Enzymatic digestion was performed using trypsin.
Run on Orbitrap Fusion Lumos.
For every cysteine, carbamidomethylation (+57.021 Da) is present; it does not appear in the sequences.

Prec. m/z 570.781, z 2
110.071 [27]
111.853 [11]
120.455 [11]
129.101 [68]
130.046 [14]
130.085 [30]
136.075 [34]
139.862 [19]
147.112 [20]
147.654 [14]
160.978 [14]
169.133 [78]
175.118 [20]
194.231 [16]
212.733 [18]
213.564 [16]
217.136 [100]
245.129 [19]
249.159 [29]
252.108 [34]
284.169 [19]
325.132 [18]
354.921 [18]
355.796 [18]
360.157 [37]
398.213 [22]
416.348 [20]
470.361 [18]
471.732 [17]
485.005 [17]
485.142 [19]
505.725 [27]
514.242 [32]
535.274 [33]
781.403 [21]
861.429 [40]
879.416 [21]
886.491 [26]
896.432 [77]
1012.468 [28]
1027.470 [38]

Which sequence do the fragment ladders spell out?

Taking the precursor at m/z 570.781 with its charge of 2+, we get a neutral mass of 1139.547 Da.

In the y series, reading runs from the C-terminus and begins at water plus a proton (19.018):
y1 147.112: +128.094 = K
y2 284.169: +137.057 = H
y3 398.213: +114.044 = N
y4 535.274: +137.061 = H
y6 781.403: +246.129 = maybe F + V; order not shown
y7 896.432: +115.029 = D
y8 1027.470: +131.038 = M
Step from the last y ion to MH+: 113.08 = L/I

Reading the b ions from the N-terminus, with a proton (1.007) as the start:
b2 245.129: +244.122 = maybe F + P, or L/I + M; order not shown
b3 360.157: +115.028 = D

So far the sequence reads LMD(246.129 Da)HNHK, with masses in place of the unread parts. Any L could be I.

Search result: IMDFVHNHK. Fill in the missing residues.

246.129 Da is FV, whose residues add up to 246.137.
Peptide mass: 1139.555 Da (calculated).

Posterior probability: 0.99
Identified fragments: y1 = 147.112 | y2 = 284.169 | y3 = 398.213 | y4 = 535.274 | y6 = 781.403 | y7 = 896.432 | y8 = 1027.470 | y8++ = 514.242 | b2 = 245.129 | b3 = 360.157 | y1-H2O = 129.101 | y1-NH3 = 130.085 | y7-NH3 = 879.416 | y8-NH3++ = 505.725 | a2 = 217.136 | int. HN = 252.108 | imm H = 110.071